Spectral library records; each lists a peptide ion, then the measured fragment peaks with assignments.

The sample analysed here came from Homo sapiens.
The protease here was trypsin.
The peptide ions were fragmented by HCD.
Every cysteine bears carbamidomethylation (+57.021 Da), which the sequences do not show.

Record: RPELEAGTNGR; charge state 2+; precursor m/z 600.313
112.088; 7 (imm. R-NH3)
115.088; 2
136.075; 1
157.109; 21 (y1-H2O+)
158.093; 10 (y1-NH3+)
161.732; 1
175.121; 11 (y1+)
175.133; 1
195.114; 3
199.109; 2 (internal PE-CO)
215.115; 2 (y2-NH3+)
224.222; 1
227.103; 8 (internal PE)
232.141; 2 (y2+)
237.136; 3 (b2-NH3+)
254.162; 18 (b2+)
297.377; 2
312.132; 4
322.733; 2
329.159; 6 (y3-NH3+)
329.202; 1
365.196; 3 (b3-H2O+)
366.177; 2 (b3-NH3+)
383.203; 12 (b3+)
418.920; 2
496.288; 3 (b4+)
504.256; 3 (y5+)
513.255; 3 (b10++)
530.830; 2
558.271; 2 (y6-NH3+)
562.285; 2
565.394; 2
569.299; 2
570.791; 14
575.291; 26 (y6+)
578.302; 6
580.312; 2
582.798; 11
591.308; 43 (precursor-H2O++)
591.803; 100 (precursor-NH3++)
598.343; 2
608.308; 3 (b5-NH3+)
625.338; 18 (b5+)
696.372; 6 (b6+)
704.337; 8 (y7+)
753.399; 7 (b7+)
817.419; 18 (y8+)
837.412; 2 (b8-NH3+)
854.447; 2 (b8+)
928.460; 2 (y9-H2O+)
946.464; 12 (y9+)
968.485; 3 (b9+)
1025.509; 10 (b10+)
1043.513; 30 (y10+)
1140.574; 3
1223.952; 2
Conf.: very high

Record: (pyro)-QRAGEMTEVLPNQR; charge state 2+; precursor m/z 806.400
101.072; 6 (imm. Q)
110.072; 6
112.087; 7 (imm. R-NH3)
129.103; 31
130.087; 11
136.076; 18
147.077; 13
147.113; 27
173.130; 5
175.119; 41 (y1+)
195.088; 16
212.103; 6
217.137; 6
244.165; 6
249.124; 12
252.135; 5
258.110; 14 (internal AGE)
268.141; 24 (b2+)
277.119; 13
280.131; 15
291.168; 12
308.171; 14
360.156; 6
399.188; 21
417.200; 16
480.226; 7
497.247; 39 (y4-NH3+)
501.276; 100
508.218; 12 (b5-NH3+)
514.273; 51 (y4+)
525.242; 22 (b5+)
530.283; 7
542.795; 5
551.799; 6
627.356; 13 (y5+)
726.429; 17 (y6+)
727.422; 12
756.420; 6
756.941; 16
758.359; 7
758.858; 13
784.397; 12
784.888; 21
795.410; 6
797.399; 6 (precursor-H2O++)
797.898; 41
808.888; 5
816.905; 63
855.465; 6 (y7+)
886.373; 19 (b8+)
887.362; 6
889.448; 5
904.487; 18
956.521; 6 (y8+)
957.508; 7
985.440; 12 (b9+)
1001.540; 39
1070.517; 11
1087.554; 14 (y9+)
1088.561; 15 (y9+ isotope)
1098.517; 36 (b10+)
1199.629; 5
1344.656; 11 (y12+)
1345.658; 15 (y12+ isotope)
Conf.: very high